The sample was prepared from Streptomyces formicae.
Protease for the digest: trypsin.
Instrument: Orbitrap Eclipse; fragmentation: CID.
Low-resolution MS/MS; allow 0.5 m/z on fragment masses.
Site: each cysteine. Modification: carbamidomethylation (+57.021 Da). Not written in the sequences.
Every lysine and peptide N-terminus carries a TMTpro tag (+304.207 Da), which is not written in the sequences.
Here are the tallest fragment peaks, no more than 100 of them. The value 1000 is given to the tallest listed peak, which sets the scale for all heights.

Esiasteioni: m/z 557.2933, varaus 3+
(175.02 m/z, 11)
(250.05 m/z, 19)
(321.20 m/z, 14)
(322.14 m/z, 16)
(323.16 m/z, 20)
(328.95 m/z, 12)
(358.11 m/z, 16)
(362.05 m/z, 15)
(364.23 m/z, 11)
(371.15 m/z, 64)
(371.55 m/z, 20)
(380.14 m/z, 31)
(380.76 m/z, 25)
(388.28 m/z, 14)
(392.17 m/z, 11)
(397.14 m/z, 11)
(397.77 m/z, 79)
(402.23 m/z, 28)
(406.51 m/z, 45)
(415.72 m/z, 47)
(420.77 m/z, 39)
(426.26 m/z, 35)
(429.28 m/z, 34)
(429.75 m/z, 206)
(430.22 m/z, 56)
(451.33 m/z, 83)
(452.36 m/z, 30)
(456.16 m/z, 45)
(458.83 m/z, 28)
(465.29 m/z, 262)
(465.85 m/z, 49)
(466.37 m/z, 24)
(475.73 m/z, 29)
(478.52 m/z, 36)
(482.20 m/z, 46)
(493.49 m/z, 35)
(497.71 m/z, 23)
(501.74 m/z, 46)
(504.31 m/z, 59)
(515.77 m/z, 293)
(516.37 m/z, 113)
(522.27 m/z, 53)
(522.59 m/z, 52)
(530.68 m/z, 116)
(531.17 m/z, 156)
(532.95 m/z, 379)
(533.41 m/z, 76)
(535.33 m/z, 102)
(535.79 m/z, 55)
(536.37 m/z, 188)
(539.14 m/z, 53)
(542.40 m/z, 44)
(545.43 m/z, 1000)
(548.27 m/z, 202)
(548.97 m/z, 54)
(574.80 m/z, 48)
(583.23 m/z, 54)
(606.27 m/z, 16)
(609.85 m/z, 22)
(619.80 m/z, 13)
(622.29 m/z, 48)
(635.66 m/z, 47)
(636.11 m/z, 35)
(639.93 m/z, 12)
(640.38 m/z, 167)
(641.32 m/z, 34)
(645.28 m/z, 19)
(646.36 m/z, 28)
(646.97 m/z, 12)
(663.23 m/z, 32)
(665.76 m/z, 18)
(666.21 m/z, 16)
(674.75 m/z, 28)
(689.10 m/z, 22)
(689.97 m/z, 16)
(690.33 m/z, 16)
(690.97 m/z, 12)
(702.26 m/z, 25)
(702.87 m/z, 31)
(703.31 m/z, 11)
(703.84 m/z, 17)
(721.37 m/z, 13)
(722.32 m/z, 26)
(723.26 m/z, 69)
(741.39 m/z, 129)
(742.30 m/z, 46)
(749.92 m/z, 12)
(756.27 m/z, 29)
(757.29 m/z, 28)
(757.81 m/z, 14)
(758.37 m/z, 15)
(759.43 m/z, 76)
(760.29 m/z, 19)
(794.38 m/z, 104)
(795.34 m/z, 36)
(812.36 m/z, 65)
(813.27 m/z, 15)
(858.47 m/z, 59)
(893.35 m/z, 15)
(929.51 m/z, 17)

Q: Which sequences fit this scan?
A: QAPTGVATGTCFR
Est. probability: 99%

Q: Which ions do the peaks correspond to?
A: 482.20 y3 +CFR, 583.23 y4 +T, 640.38 y5 +G, 371.15 y6 2+ +T, 812.36 y7 +A, 504.31 b2 +QA, 759.43 b5 +PTG, 858.47 b6 +V, 429.75 b6 2+, 465.29 b7 2+ +A, 515.77 b8 2+ +T, 622.29 y5-H2O, 794.38 y7-H2O, 535.33 y10 2+ or b9-H2O 2+, 741.39 y6 or b5-H2O, 641.32 y5 13C, 760.29 b5 13C, 813.27 y7 13C

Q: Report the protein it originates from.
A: Thiamin ABC transporter, substrate-binding component (KY5_5798, A0A291QH25), residues 262 to 274.

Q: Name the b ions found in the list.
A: b2, b5, b6, b7 and b8.